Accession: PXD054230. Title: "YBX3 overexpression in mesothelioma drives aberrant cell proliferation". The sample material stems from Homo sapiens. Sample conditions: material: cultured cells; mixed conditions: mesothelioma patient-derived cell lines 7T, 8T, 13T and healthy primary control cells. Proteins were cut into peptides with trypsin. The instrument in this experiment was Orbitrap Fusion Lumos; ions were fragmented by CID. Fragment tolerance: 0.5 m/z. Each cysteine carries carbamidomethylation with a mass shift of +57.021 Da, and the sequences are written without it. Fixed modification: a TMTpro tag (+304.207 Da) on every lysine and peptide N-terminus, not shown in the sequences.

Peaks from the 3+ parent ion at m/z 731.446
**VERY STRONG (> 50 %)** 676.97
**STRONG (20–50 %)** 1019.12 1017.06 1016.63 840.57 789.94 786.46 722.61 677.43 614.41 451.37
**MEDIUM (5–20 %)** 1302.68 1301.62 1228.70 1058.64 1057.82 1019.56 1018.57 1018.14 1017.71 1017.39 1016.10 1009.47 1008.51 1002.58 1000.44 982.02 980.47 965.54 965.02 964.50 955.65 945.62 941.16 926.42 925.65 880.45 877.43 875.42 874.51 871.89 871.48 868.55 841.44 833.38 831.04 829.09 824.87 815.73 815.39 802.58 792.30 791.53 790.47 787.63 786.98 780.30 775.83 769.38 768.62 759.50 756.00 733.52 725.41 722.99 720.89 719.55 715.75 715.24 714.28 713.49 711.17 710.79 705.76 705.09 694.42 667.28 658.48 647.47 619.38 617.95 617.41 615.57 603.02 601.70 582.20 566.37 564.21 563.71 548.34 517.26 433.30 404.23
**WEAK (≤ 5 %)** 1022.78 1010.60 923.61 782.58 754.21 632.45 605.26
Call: QKVCLDIIYK, firm, 99%
Modified residues: only the fixed ones; Backbone bonds with an ion: 6 of 9; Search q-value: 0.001; Source protein: DNA-dependent protein kinase catalytic subunit (PRKDC, P78527); Residues: 2432-2441; Neutral mass: 2191.316 Da
Peak annotations:
- b6(2+), 676.97
- y1, 451.37
- y2, 614.41
- b8(2+), 789.94
- y4, 840.57
- b9(2+) or y9-18(2+), 871.48
- y5, 955.65
- y4 M+1, 841.44
- b5(2+), 619.38
- y7, 1228.70
- y2 M+1, 615.57
- b7(2+), 733.52